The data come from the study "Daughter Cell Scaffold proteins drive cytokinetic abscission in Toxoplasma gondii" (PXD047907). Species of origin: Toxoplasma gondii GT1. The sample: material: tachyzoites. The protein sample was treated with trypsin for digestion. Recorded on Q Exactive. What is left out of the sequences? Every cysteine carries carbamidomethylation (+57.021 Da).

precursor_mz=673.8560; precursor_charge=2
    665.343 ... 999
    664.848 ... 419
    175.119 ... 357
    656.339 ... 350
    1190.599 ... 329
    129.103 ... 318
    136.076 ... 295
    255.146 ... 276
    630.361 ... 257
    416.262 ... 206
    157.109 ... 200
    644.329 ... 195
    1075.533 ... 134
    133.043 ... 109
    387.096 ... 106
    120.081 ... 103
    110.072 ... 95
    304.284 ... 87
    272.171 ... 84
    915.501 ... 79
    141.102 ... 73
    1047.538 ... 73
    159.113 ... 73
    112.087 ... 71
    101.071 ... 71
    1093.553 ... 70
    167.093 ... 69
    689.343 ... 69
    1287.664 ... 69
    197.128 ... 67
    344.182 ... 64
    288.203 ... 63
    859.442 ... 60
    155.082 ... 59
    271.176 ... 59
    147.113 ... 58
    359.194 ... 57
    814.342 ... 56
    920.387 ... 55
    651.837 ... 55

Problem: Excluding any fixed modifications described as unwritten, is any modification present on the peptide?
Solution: None to report.

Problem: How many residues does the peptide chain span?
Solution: 12 amino acid residues.

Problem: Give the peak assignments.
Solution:
175.119	y1 +R
272.171	y2 +P
689.343	y6
859.442	y8 +AV
1093.553	y10 +SF
1190.599	y11 +P
915.501	b9
1075.533	b10 +C
157.109	y1-18
255.146	y2-17
1047.538	a10
664.848	p-18^2
665.343	p-17^2
112.087	immonium R-17
120.081	immonium F
133.043	immonium C(cam)

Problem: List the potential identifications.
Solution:
  RPSFAVVASCPR (99%)